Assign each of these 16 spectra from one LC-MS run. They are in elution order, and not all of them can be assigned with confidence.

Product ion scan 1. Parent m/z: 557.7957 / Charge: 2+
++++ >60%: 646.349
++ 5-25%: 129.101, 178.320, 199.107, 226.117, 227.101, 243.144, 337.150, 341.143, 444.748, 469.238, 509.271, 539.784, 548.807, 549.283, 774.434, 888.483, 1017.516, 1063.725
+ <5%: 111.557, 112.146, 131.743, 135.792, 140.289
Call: PENKPVTSSR (0.80); else none of these (0.20)
Ions assigned: a2 (199.107), b2 (227.101), int. NK (243.144), b3 (341.143), y8++ (444.748), b4 (469.238), y9++ (509.271), prec-NH3++ (549.283), y6 (646.349), y7 (774.434), y8 (888.483), y9 (1017.516)

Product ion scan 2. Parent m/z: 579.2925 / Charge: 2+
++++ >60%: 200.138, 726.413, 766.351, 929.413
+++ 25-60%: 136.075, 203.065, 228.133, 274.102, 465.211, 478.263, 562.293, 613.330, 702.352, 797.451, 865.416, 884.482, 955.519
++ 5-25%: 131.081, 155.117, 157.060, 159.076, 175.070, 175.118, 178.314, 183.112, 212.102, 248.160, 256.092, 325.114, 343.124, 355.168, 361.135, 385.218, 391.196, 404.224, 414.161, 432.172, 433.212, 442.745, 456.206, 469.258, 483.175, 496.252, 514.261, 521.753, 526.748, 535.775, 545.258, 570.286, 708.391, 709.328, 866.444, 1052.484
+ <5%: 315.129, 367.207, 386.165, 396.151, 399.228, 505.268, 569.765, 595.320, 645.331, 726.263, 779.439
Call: SDASAIVEHTK (0.99)
Ions assigned: int. AS-CO (131.081), int. AS (159.076), a2 (175.070), b2 (203.065), y2 (248.160), b3-H2O (256.092), b3 (274.102), b4-H2O (343.124), b4 (361.135), y3-H2O (367.207), y3 (385.218), y7++ (399.228), b5-H2O (414.161), b5 (432.172), y8++ (442.745), y9-H2O++ (469.258), y9++ (478.263), y4-H2O (496.252), y4 (514.261), y10++ (535.775), b6 (545.258), prec-H2O++ (570.286), y5-H2O (595.320), y5 (613.330), y6 (726.413), y7-H2O (779.439), y7 (797.451), y8 (884.482), y9 (955.519)

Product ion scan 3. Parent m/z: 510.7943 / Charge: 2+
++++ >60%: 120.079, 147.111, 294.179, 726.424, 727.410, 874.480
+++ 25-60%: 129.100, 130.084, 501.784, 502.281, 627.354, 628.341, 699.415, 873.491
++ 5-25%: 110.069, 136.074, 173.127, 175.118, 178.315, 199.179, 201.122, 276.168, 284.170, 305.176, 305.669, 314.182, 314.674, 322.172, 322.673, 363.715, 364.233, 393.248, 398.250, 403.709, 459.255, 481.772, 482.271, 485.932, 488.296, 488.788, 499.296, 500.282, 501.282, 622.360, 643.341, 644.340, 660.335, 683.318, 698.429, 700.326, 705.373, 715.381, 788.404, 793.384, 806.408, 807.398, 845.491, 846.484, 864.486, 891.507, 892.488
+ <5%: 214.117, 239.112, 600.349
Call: RLQ(+0.98)TQVFK (0.65); else RLQTQ(+0.98)VFK (0.30)
These differ only in where the modification sits.
Ions assigned (top candidate): imm. F (120.079), y1-NH3 (130.084), y1 (147.111), y2-H2O (276.168), y2 (294.179), b5-H2O++ (305.669), b5++ (314.674), y3 (393.248), b4-H2O (482.271), b4 (500.282), prec-H2O++ (501.784), prec-NH3++ (502.281), a5 (600.349), y5 (622.360), b5 (628.341), a6 (699.415), b6 (727.410), y7-H2O (846.484), y7 (864.486), b7 (874.480)

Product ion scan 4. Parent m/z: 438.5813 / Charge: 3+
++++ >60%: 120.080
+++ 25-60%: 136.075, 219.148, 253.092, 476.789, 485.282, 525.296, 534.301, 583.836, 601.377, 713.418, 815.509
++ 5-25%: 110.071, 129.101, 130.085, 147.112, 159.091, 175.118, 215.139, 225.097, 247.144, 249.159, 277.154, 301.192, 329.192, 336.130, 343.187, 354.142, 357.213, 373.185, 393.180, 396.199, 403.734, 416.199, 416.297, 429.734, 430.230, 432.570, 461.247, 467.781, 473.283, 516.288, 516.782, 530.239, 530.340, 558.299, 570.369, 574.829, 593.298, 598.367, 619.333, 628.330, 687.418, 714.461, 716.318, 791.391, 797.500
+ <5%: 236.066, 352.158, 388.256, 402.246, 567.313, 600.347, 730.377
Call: FVN(+0.98)HTLANLRK (0.99)
Ions assigned: imm. H (110.071), imm. F (120.080), y1-H2O (129.101), y1-NH3 (130.085), y1 (147.112), int. TL (215.139), a2 (219.148), int. N(+0.98)H-CO (225.097), b2 (247.144), int. N(+0.98)H (253.092), y5++ (301.192), int. N(+0.98)HT-H2O (336.130), int. VN(+0.98)H (352.158), int. N(+0.98)HT (354.142), y3 (416.297), y8-H2O++ (467.781), y8++ (476.789), y9-H2O++ (525.296), y4 (530.340), y9++ (534.301), y10-H2O++ (574.829), y10++ (583.836), y5 (601.377), y6 (714.461), y7-H2O (797.500), y7 (815.509)

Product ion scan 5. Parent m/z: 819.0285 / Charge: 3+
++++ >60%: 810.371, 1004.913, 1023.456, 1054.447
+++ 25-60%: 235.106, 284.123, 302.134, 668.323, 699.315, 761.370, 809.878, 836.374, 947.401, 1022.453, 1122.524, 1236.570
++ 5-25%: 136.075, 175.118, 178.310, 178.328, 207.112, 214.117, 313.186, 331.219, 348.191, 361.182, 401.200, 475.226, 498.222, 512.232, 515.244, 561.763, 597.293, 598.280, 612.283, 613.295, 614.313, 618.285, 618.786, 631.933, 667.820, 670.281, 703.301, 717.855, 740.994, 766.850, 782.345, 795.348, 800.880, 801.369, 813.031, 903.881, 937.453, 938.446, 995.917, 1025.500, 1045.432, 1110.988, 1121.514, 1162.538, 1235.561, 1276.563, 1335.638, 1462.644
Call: AYIVDSGDAHSNEYTAEADDRR (0.90)
Ions assigned: imm. Y (136.075), y1 (175.118), a2 (207.112), b2 (235.106), int. VDS-H2O (284.123), int. VDS (302.134), y2 (331.219), b3 (348.191), y19+++ (703.301), y20+++ (740.994), y13++ (782.345), y21+++ (795.348), prec-H2O+++ (813.031), y16++ (903.881), y17++ (947.401), y18-H2O++ (995.917), y18++ (1004.913), y19-H2O++ (1045.432), y19++ (1054.447), y20++ (1110.988)

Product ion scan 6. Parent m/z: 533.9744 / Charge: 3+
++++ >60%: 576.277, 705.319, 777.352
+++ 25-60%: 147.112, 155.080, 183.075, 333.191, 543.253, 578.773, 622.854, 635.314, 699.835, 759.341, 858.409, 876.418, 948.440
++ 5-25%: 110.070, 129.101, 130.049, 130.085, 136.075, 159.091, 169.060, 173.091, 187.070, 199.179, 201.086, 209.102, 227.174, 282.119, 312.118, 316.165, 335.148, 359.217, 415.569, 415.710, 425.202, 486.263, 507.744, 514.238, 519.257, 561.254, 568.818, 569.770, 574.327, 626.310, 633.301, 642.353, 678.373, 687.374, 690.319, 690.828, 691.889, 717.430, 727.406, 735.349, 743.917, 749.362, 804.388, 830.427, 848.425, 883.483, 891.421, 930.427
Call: ILEPHRHPGVFVAK (0.99)
Ions assigned: imm. H (110.070), y1-H2O (129.101), y1-NH3 (130.085), y1 (147.112), a2 (199.179), b2 (227.174), y7++ (359.217), y11+++ (415.569), b10++ (568.818), y10++ (574.327), y11++ (622.854), b11++ (642.353), y12-H2O++ (678.373), y12++ (687.374), b12++ (691.889), y7 (717.430), b13++ (727.406), y13++ (743.917), b7 (883.483)

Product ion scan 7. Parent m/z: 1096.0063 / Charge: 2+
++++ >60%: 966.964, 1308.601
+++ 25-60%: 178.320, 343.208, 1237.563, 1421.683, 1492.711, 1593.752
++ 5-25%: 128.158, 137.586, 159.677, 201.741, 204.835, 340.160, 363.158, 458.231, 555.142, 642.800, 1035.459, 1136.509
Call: EEPGNATALATTSTTSSNDPAR (0.90)
Ions assigned: int. PGNA (340.160), y3 (343.208), y4 (458.231), y20++ (966.964), y10 (1035.459), y11 (1136.509), y12 (1237.563), y13 (1308.601), y14 (1421.683), y15 (1492.711), y16 (1593.752)

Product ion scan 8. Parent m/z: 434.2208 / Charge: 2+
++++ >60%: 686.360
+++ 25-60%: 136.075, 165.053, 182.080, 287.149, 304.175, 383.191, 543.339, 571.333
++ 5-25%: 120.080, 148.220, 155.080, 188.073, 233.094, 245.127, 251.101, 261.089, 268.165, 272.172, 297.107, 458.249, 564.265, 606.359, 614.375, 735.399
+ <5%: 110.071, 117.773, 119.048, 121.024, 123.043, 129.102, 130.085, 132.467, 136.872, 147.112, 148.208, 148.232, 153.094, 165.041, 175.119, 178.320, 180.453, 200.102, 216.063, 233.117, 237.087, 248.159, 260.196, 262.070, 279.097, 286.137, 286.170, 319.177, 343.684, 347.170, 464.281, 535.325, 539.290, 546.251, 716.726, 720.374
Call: FRPGLDY (0.95)
Ions assigned: imm. F (120.080), imm. Y (136.075), int. PG (155.080), y1 (182.080), int. PGL (268.165), y2-H2O (279.097), int. GLD (286.137), b5++ (286.170), b2-NH3 (287.149), y2 (297.107), b2 (304.175), b6++ (343.684), int. PGLD (383.191), b4 (458.249), a5 (543.339), y5-H2O (546.251), y5 (564.265), b5 (571.333), b6 (686.360)

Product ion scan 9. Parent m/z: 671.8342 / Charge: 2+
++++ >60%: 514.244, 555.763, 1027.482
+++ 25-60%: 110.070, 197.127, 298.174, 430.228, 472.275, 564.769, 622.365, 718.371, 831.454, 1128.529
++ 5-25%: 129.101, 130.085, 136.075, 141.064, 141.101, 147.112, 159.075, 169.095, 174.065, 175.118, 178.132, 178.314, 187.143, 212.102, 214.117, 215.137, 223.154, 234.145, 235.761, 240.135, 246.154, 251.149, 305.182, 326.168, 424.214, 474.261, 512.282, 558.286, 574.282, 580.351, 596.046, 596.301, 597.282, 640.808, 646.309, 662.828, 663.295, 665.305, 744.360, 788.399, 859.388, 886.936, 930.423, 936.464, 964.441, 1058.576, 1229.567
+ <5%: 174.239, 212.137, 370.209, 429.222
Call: ITTPAN(+0.98)WQPGEK (0.99)
Ions assigned: y1-H2O (129.101), y1-NH3 (130.085), int. PA-CO (141.101), y1 (147.112), int. PA (169.095), a2 (187.143), b2-H2O (197.127), b2 (215.137), b3-H2O (298.174), y4 (430.228), y9++ (514.244), y10-H2O++ (555.763), y5 (558.286), y10++ (564.769), prec-H2O++ (662.828), y6 (744.360), y7 (859.388), y8 (930.423), y9 (1027.482), y10 (1128.529), y11 (1229.567)

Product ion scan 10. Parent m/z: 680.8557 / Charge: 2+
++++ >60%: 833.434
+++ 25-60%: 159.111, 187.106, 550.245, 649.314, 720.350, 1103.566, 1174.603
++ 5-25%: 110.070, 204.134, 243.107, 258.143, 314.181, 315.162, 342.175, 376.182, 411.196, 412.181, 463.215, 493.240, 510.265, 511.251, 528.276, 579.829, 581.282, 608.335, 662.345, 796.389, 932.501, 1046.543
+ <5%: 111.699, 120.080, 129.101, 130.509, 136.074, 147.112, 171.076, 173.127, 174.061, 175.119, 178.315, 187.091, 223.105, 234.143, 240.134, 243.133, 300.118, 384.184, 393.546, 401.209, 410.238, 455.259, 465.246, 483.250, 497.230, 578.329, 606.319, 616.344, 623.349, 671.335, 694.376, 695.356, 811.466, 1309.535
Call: SVAGNVLAVSSGDGK (0.99)
Ions assigned: y1-H2O (129.101), y1 (147.112), a2 (159.111), b2 (187.106), y2 (204.134), b3-H2O (240.134), int. AGN (243.107), b3 (258.143), b4 (315.162), int. VAGN (342.175), y4 (376.182), b5-H2O (411.196), b5-NH3 (412.181), y5 (463.215), b6-H2O (510.265), b6-NH3 (511.251), b6 (528.276), y6 (550.245), b7-H2O (623.349), y7 (649.314), y8 (720.350), b9 (811.466), y9 (833.434), y10 (932.501), y11 (1046.543), y12 (1103.566), y13 (1174.603)

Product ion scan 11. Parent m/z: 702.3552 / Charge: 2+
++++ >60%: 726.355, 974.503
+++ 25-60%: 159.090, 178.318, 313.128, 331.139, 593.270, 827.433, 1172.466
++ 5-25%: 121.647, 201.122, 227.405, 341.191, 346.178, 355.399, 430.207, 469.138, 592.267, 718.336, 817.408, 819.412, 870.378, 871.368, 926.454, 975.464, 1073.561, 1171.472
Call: GSWVFTTAAAAHGK (0.90)
Ions assigned: imm. W (159.090), b3-H2O (313.128), b3 (331.139), y3 (341.191), b4 (430.207), y9 (827.433), y10 (974.503), y11 (1073.561)

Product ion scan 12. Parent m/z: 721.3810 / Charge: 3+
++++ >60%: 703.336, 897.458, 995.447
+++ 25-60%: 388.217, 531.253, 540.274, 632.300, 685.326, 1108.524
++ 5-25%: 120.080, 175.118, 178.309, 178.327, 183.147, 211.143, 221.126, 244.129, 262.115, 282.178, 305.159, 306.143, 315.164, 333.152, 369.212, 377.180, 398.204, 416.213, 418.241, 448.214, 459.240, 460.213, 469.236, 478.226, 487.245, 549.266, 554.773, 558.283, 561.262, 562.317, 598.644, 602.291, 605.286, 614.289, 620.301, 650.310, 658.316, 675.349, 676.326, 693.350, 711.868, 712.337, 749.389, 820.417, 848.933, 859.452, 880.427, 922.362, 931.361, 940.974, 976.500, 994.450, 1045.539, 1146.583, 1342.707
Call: PLASPPADAPVTSVDDLKPGSK (0.90)
Ions assigned: a2 (183.147), b2 (211.143), b3 (282.178), b4 (369.212), y4 (388.217), int. PPADAP (549.266), b8 (749.389), b9 (820.417), y17++ (848.933), y8 (859.452), y18++ (897.458), y19++ (940.974), y20++ (976.500), y10 (1045.539), y11 (1146.583), y13 (1342.707)

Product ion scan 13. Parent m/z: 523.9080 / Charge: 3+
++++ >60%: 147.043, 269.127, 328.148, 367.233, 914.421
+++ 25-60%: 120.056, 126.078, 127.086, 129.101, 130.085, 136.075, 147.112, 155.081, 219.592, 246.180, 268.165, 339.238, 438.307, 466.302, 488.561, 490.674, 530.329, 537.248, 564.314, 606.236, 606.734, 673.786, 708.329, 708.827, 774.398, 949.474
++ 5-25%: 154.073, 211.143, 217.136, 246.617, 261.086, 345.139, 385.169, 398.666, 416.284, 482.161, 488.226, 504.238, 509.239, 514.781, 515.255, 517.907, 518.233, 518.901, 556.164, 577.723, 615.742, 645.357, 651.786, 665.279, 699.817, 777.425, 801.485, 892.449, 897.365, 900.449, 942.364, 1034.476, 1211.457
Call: GPLVVYNEDNGIVK and an iron(III) ion in place of three protons (+52.911 Da), position not fixed by the fragments (0.90)
Ions assigned: a2 (127.086), y1-H2O (129.101), y1-NH3 (130.085), imm. Y (136.075), y1 (147.112), b2 (155.081), y2 (246.180), b3 (268.165), a4 (339.238), b4 (367.233), y4 (416.284), a5 (438.307), b5 (466.302), prec-H2O+++ (517.907), prec-NH3+++ (518.233), y5 (530.329), y6 (645.357), y11++ (651.786), y12-NH3++ (699.817), y12++ (708.329), b11 (1211.457)

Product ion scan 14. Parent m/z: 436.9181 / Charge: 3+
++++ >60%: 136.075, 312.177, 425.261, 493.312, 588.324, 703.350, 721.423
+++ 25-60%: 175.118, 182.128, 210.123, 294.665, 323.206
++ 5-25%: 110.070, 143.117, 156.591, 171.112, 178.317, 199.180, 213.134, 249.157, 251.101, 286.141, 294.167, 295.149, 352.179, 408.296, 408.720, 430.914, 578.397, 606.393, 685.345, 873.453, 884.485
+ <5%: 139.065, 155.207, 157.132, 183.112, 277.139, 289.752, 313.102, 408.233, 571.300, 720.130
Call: no peptide assigned

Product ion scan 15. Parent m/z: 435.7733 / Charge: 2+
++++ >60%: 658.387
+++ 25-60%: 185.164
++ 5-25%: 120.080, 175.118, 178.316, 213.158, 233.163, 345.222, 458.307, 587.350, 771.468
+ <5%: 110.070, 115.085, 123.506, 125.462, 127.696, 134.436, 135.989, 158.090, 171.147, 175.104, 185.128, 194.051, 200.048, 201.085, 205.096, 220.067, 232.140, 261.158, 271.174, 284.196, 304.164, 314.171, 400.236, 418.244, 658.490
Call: VIAELLGR (0.99)
Ions assigned: y1-NH3 (158.090), y1 (175.118), int. IA (185.128), a2 (185.164), int. AE (201.085), b2 (213.158), y2 (232.140), b3 (284.196), int. IAE (314.171), y3 (345.222), y4 (458.307), y5 (587.350), y6 (658.387), y7 (771.468)

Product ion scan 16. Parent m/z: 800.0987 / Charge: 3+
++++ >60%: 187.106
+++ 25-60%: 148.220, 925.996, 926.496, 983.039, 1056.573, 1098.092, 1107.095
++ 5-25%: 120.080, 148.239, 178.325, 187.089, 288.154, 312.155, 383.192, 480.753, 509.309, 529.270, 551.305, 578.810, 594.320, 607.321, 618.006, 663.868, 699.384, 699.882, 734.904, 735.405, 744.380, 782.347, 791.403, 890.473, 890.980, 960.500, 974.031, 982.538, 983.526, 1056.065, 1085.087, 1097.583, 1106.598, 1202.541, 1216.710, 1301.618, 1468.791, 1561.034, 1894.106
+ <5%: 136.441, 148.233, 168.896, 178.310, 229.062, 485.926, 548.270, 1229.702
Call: RVHASPPSQPVGLAAPVDALFTPA (0.99)
Ions assigned: b2-NH3++ (120.080), y2 (187.106), y3 (288.154), int. PVD (312.155), int. APVD (383.192), b9++ (480.753), int. PVGLAA (509.309), b5 (551.305), b11++ (578.810), b12++ (607.321), b13++ (663.868), b14++ (699.384), b14++ M+1 (699.882), b15++ (734.904), b15++ M+1 (735.405), b18++ (890.473), b18++ M+1 (890.980), b19++ (925.996), b19++ M+1 (926.496), b9 (960.500), b20-NH3++ (974.031), b20++ (982.538), y10-H2O (983.526), b21++ (1056.065), b22-H2O++ (1097.583), b22-NH3++ (1098.092), b22++ (1106.598), b15 (1468.791)

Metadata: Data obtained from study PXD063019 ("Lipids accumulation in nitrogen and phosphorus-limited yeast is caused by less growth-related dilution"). Species in the dataset: Yarrowia lipolytica and Rhodotorula toruloides. Recorded for this sample: strain: IFO0880; material: cells; method: label-free data-dependent acquisition, Orbitrap Fusion Lumos. Digestion of the proteins employed trypsin. Fragmented using HCD.